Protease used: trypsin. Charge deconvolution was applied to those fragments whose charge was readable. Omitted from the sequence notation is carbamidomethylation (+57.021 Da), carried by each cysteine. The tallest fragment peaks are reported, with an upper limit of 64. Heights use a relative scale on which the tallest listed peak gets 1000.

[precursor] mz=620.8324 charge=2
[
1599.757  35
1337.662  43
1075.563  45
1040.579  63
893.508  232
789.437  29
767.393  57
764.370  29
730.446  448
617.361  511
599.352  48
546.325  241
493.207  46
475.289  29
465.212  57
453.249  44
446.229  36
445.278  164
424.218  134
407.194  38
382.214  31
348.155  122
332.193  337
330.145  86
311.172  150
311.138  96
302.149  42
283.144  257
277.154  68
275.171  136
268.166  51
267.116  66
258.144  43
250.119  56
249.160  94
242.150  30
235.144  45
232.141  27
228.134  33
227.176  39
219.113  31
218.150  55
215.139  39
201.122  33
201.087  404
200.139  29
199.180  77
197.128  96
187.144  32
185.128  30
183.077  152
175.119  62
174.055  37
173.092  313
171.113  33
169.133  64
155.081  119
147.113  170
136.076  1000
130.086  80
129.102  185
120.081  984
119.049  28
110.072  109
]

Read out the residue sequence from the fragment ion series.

For the precursor at m/z 620.8324 in charge state 2+, the neutral mass is 1239.650 Da.

y series, C-terminal residue first, counted from water plus a proton (19.018):
y1 147.113: +128.095 = K
y2 218.150: +71.037 = A
y3 275.171: +57.021 = G
y4 332.193: +57.022 = G
y5 445.278: +113.085 = L/I
y6 546.325: +101.047 = T
y7 617.361: +71.036 = A
y8 730.446: +113.085 = L/I
y9 893.508: +163.062 = Y
y10 1040.579: +147.071 = F
The last y ion falls 200.08 short of MH+, which corresponds to a gap that could be A + E

b ladder (N-terminus first), start = proton (1.007):
b2 201.087: +200.080 = a gap that could be A + E
b3 348.155: +147.068 = F

The steps fix [gap 200.080]FYLATLGGAK, where a mass stands for residues that they leave open. L is written for L/I.

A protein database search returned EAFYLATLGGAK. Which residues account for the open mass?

200.080: EA, 200.080 by calculation
Its calculated mass is 1239.650 Da, and the precursor gives 1239.650.

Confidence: almost certain
What each peak is:
120.081 → imm. F
129.102 → y1-H2O
130.086 → y1-NH3
136.076 → imm. Y
147.113 → y1
171.113 → internal-LG
173.092 → a2
183.077 → b2-H2O
185.128 → internal-LA
187.144 → internal-TL-CO
197.128 → internal-TL-H2O
200.139 → y2-H2O
201.087 → b2
201.122 → y2-NH3
215.139 → internal-TL
218.150 → y2
219.113 → internal-AF
228.134 → internal-LGG
249.160 → internal-YL-CO
258.144 → y3-NH3
275.171 → y3
277.154 → internal-YL
283.144 → internal-FY-CO
311.138 → internal-FY
330.145 → b3-H2O
332.193 → y4
348.155 → b3
445.278 → y5
493.207 → b4-H2O
546.325 → y6
599.352 → y7-H2O
617.361 → y7
730.446 → y8
893.508 → y9
1040.579 → y10